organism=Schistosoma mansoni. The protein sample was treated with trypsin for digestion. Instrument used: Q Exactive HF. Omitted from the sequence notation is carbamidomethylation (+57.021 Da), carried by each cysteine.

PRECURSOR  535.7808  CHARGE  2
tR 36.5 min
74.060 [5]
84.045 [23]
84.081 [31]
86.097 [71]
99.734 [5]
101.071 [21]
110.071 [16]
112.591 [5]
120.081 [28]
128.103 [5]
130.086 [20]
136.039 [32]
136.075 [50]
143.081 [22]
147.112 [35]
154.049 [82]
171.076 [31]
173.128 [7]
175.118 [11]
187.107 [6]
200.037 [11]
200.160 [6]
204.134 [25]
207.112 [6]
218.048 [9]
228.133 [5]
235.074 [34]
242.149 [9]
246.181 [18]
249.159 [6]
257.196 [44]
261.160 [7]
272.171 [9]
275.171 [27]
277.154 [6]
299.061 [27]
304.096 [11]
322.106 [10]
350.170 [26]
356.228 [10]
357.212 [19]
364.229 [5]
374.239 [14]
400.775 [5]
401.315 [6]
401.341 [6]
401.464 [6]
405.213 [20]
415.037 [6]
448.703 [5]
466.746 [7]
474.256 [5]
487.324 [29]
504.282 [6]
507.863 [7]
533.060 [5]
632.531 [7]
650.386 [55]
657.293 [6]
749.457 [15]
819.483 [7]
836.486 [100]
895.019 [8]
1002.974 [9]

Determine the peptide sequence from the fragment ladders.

The precursor m/z of 535.7808 at charge 2+ translates to a neutral mass of 1069.547 Da.

y series read C-terminus first; origin at water plus a proton (19.018):
y1 147.112: +128.094 = K
y2 246.181: +99.069 = V
y3 374.239: +128.058 = Q
y4 487.324: +113.085 = L/I
y5 650.386: +163.062 = Y
y6 749.457: +99.071 = V
y7 836.486: +87.029 = S
From: last y ion; to: whole peptide (MH+); difference: 234.07 = a gap that fits M(+15.99) + S (order open)

b ladder, read from the N-terminal end, beginning with a proton (1.007):
b2 235.074: +234.067 = a gap that fits M(+15.99) + S (order open)
b3 322.106: +87.032 = S

What the steps support is [234.067 Da]SVYLQVK; they leave the rest open. L is written for L/I.

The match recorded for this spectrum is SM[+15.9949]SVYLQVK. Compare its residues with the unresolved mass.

234.067: SM[+15.9949], 234.067 by calculation
Whole peptide: calculated 1069.548 Da, measured 1069.547.

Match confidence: very strong, 99%
Annotation: 84.045 -> imm. Q-NH3, 84.081 -> imm. K-NH3, 86.097 -> imm. L/I, 101.071 -> imm. Q, 130.086 -> y1-NH3, 136.075 -> imm. Y, 147.112 -> y1, 171.076 -> b2-CH4SO, 187.107 -> SV internal, 228.133 -> QV internal, 235.074 -> b2, 242.149 -> LQ internal, 246.181 -> y2, 249.159 -> YL-CO internal, 277.154 -> YL internal, 304.096 -> b3-H2O, 322.106 -> b3, 350.170 -> SVY internal, 356.228 -> y3-H2O, 357.212 -> y3-NH3, 374.239 -> y3, 405.213 -> YLQ internal, 487.324 -> y4, 504.282 -> VYLQ internal, 650.386 -> y5, 749.457 -> y6, 836.486 -> y7